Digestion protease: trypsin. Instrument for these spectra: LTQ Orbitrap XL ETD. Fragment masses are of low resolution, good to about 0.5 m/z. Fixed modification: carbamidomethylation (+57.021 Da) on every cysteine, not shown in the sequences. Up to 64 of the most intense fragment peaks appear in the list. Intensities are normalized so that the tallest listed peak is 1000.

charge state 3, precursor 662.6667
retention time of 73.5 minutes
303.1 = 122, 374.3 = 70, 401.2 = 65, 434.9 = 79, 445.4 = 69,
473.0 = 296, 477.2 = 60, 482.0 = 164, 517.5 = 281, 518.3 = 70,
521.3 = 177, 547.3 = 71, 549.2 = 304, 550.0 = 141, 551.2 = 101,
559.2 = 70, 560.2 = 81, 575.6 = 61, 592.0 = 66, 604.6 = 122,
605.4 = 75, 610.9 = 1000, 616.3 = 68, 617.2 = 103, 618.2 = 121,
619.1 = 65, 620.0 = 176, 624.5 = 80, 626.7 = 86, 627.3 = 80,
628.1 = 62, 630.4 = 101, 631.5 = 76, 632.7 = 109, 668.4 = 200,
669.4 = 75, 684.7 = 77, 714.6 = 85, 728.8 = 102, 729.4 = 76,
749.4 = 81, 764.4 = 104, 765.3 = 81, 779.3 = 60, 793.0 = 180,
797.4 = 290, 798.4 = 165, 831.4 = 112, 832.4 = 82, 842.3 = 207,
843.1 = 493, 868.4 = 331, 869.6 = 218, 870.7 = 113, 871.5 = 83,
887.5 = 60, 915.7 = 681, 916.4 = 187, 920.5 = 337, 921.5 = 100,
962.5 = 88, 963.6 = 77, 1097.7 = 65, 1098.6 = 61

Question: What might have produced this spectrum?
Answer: GVPYAATEESIAEFFAGVK
Certainty: 99%

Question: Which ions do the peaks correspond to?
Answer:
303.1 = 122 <y3>, 374.3 = 70 <y4>, 401.2 = 65 <none>, 434.9 = 79 <y8 2+>, 445.4 = 69 <none>,
473.0 = 296 <none>, 477.2 = 60 <none>, 482.0 = 164 <none>, 517.5 = 281 <none>, 518.3 = 70 <none>,
521.3 = 177 <y5>, 547.3 = 71 <none>, 549.2 = 304 <none>, 550.0 = 141 <none>, 551.2 = 101 <none>,
559.2 = 70 <b6>, 560.2 = 81 <none>, 575.6 = 61 <none>, 592.0 = 66 <none>, 604.6 = 122 <none>,
605.4 = 75 <none>, 610.9 = 1000 <none>, 616.3 = 68 <none>, 617.2 = 103 <none>, 618.2 = 121 <none>,
619.1 = 65 <none>, 620.0 = 176 <none>, 624.5 = 80 <none>, 626.7 = 86 <none>, 627.3 = 80 <none>,
628.1 = 62 <none>, 630.4 = 101 <none>, 631.5 = 76 <none>, 632.7 = 109 <none>, 668.4 = 200 <y6>,
669.4 = 75 <y6 isotope>, 684.7 = 77 <none>, 714.6 = 85 <y13 2+>, 728.8 = 102 <none>, 729.4 = 76 <none>,
749.4 = 81 <none>, 764.4 = 104 <none>, 765.3 = 81 <none>, 779.3 = 60 <y7-H2O>, 793.0 = 180 <none>,
797.4 = 290 <y7>, 798.4 = 165 <y7 isotope>, 831.4 = 112 <none>, 832.4 = 82 <none>, 842.3 = 207 <b16 2+>,
843.1 = 493 <none>, 868.4 = 331 <y8>, 869.6 = 218 <y8 isotope>, 870.7 = 113 <none>, 871.5 = 83 <none>,
887.5 = 60 <none>, 915.7 = 681 <y17 2+>, 916.4 = 187 <none>, 920.5 = 337 <b18 2+>, 921.5 = 100 <none>,
962.5 = 88 <none>, 963.6 = 77 <none>, 1097.7 = 65 <none>, 1098.6 = 61 <none>